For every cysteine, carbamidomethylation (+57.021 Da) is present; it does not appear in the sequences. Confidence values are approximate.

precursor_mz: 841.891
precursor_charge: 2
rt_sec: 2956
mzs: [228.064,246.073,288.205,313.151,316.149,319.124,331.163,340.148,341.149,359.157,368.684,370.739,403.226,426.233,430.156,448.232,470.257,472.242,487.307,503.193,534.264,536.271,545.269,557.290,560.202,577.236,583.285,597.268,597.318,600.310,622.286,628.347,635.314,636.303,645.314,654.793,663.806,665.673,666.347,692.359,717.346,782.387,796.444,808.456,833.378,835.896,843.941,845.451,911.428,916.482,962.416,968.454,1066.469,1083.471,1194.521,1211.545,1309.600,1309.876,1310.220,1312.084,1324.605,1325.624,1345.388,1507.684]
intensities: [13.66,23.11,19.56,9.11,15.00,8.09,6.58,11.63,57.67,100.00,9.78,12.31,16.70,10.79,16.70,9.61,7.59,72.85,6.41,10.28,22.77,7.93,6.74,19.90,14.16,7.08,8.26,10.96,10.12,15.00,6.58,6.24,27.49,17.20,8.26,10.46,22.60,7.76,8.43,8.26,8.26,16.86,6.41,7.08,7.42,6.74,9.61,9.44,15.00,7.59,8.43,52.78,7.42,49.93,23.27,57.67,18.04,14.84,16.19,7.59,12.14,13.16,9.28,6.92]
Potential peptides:
1. (+43.01)-DSLLQDGEFTMDLR [probable, 90%]
PTMs: carbamylation on the N-terminus
Calculated monoisotopic mass: 1681.7618 Da
Cleavages seen: 11 of 13
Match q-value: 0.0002
Residues whose order the peaks leave open: D1-S2, L13-R14
Assignments:
- 359.157: b3
- 472.242: b4
- 341.149: b3-18
- 1211.545: y10
- 968.454: y8
- 1083.471: y9
- 635.314: y5
- 1194.521: y10-17
- 246.073: b2
- 534.264: y4
- 288.205: y2
- 782.387: y6
- 403.226: y3
- 430.156: int. QDGE
- 600.310: b5
- 911.428: y7
- 228.064: b2-18
- 1324.605: y11
- 597.268: y10-18^2
- 833.378: parent-17^2
- 1066.469: y9-17
- 1507.684: y13-17
- 331.163: a3

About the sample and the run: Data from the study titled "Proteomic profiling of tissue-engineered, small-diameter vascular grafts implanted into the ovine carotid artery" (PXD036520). The sample was taken from Ovis aries. Proteins were cut into peptides with trypsin. The instrument used was timsTOF Pro.